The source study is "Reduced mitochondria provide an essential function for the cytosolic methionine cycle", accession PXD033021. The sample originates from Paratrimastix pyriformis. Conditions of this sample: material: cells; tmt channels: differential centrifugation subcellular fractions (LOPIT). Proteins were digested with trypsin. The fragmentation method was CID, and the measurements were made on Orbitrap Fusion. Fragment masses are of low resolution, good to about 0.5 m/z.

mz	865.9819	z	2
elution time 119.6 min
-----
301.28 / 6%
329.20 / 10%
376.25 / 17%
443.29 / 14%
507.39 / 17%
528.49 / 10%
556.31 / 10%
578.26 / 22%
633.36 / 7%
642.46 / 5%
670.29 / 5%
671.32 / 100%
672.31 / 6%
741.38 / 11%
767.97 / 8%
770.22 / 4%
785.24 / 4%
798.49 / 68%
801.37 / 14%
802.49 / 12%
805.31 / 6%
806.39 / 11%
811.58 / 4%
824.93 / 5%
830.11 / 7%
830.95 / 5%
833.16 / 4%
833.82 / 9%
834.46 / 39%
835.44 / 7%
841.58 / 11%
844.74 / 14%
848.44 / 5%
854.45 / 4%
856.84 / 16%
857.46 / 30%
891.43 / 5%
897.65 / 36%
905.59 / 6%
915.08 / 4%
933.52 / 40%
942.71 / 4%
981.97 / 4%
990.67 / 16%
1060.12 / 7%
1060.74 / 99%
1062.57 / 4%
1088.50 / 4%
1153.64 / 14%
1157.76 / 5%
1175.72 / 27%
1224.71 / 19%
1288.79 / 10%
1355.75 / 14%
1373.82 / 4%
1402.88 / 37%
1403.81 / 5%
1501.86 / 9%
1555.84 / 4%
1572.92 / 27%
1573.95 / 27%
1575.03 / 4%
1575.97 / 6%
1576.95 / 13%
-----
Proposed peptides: {"[+229.1629]-VNLDYVGYAMK[+229.1629]": "99%"}
Elemental formula: C74[13C]8H129N15[15N]2O21S
Calculated mass: 1729.9479 Da
Protein match: Uncharacterized protein (PAPYR_3933, A0ABQ8UN25)
Measured neutral mass: 1729.949 Da
Identified fragments: 376.25 = y1 +K[+229.1629], 507.39 = y2 +M, 578.26 = y3 +A, 741.38 = y4 +Y, 798.49 = y5 +G, 897.65 = y6 +V, 1060.74 = y7 +Y, 1175.72 = y8 +D, 1288.79 = y9 +L, 1402.88 = y10 +N, 329.20 = b1 +[+229.1629]-V, 443.29 = b2 +N, 556.31 = b3 +L, 671.32 = b4 +D, 834.46 = b5 +Y, 933.52 = b6 +V, 990.67 = b7 +G, 1153.64 = b8 +Y, 1224.71 = b9 +A, 1355.75 = b10 +M, 1157.76 = y8-H2O, 301.28 = a1, 528.49 = a3, 905.59 = a6, 856.84 = precursor-H2O(2+), 672.31 = b4+i, 835.44 = b5+i, 1403.81 = y10+i